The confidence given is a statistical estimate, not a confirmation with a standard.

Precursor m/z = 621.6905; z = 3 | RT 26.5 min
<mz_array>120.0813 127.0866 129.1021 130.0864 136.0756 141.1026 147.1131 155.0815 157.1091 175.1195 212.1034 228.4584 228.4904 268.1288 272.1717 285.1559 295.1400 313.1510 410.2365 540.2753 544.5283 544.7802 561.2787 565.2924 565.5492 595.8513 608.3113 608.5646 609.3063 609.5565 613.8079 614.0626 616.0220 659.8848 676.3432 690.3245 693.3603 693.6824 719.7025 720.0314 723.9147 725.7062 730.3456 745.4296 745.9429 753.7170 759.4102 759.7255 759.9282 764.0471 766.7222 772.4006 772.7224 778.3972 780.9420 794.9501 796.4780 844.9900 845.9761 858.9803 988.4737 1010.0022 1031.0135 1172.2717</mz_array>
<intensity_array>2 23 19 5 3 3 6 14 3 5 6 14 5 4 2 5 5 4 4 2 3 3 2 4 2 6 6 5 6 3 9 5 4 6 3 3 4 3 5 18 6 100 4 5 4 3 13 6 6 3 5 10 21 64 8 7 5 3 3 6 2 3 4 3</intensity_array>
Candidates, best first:
  RVIERPPLTQQQAAQK, 90%
PTMs: none
Precursor mass error: +0.6 ppm
Cleavages seen: 5 of 15
Protein match: Nucleolar protein 8 (NOL8, Q76FK4)
Observed mass: 1862.050 Da
Identified fragments: 129.1021 = y1-H2O; 130.0864 = y1-NH3; 147.1131 = y1; 595.8513 = b10^2; 616.0220 = parent-NH3^3; 659.8848 = b11^2; 723.9147 = b12^2; 794.9501 = b14^2; 858.9803 = b15^2

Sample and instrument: The material is from Homo sapiens. Conditions of this sample: strain: HEK-293T; material: nuclear extract; extract: mNeonGreen-Trap immunoprecipitation. The enzyme used for digestion was trypsin. Acquisition details: instrument Orbitrap Exploris 480, fragmentation HCD.